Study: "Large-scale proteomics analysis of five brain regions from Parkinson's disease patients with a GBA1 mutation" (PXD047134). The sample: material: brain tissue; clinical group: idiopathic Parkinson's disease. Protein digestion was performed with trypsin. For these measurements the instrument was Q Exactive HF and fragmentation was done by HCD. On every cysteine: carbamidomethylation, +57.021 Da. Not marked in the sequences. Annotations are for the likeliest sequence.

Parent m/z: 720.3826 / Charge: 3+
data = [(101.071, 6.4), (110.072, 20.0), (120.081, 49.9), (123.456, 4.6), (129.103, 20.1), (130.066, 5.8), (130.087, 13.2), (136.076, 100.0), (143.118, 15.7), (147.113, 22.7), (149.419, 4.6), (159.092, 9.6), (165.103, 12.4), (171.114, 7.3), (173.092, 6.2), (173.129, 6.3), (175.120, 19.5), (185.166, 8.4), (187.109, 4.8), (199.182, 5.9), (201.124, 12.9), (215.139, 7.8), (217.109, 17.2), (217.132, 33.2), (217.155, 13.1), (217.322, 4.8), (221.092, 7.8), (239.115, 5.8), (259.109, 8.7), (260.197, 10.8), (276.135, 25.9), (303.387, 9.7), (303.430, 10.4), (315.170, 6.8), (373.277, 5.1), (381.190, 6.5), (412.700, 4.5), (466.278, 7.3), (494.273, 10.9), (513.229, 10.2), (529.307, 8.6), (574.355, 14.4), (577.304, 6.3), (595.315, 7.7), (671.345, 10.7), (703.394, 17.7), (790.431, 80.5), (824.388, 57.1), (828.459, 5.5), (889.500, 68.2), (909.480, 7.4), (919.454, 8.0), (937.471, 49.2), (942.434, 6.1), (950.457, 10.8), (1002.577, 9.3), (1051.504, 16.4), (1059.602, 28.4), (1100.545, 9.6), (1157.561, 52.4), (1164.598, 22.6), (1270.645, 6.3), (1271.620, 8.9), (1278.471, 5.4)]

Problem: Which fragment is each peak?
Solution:
147.113,y1 +K
260.197,y2 +I
373.277,y3 +L
574.355,y5 +NS
703.394,y6 +E
790.431,y7 +S
889.500,y8 +V
1002.577,y9 +I
1059.602,y10 +G
381.190,b4
494.273,b5 +I
595.315,b6 +T
824.388,b9 +GGD
412.700,b9++
937.471,b10 +I
1100.545,b11 +Y
1157.561,b12 +G
1270.645,b13 +I
130.087,y1-NH3
577.304,b6-H2O
919.454,b10-H2O
129.103,a2
466.278,a5
909.480,a10
143.118,int(GI-CO)
171.114,int(GI)
173.129,int(SL-CO)
187.109,int(VS)
201.124,int(SL)
215.139,int(IT)
221.092,int(YG)
110.072,H immonium
136.076,Y immonium

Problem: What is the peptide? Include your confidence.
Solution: VGSHITGGDIYGIVSENSLIK, 0.99

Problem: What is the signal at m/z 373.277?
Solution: At m/z 373.277: y3, corresponding to the last 3 residues (LIK), charge 1+.

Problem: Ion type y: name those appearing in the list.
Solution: y1, y2, y3, y5, y6, y7, y8, y9 and y10.

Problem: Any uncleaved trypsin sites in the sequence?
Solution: Zero.